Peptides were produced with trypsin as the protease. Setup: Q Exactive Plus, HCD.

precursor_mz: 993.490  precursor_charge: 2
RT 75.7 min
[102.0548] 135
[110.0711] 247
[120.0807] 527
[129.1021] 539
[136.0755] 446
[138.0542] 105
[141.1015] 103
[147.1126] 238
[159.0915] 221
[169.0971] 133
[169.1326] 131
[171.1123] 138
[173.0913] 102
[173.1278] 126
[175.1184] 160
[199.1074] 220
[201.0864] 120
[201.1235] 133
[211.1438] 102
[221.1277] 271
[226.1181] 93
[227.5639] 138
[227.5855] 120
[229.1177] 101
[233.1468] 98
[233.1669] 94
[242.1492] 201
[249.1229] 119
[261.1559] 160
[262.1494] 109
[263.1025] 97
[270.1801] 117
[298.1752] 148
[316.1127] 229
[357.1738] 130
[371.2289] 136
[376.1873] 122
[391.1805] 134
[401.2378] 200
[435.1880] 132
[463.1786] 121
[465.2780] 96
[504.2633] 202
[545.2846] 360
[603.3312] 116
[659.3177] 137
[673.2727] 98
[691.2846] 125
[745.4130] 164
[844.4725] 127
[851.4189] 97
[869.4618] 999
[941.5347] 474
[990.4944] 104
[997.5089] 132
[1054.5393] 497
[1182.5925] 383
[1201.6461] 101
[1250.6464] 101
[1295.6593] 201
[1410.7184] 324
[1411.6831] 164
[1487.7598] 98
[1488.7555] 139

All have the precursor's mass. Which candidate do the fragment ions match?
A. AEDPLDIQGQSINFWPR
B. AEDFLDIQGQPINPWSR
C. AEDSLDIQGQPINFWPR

AEDFLDIQGQPINPWSR (B).

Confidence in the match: high
Fragment assignments:
y1	175.1184
y2	262.1494
y4	545.2846
y5	659.3177
y7	869.4618
y8	997.5089
y9	1054.5393
y10	1182.5925
y12	1410.7184
b2	201.0864
b3	316.1127
b4	463.1786
b6	691.2846
b6-H2O	673.2727
a2	173.0913
a4	435.1880
int. DIQ	357.1738
int. DFL	376.1873
imm(E)	102.0548
imm(F)	120.0807
imm(W)	159.0915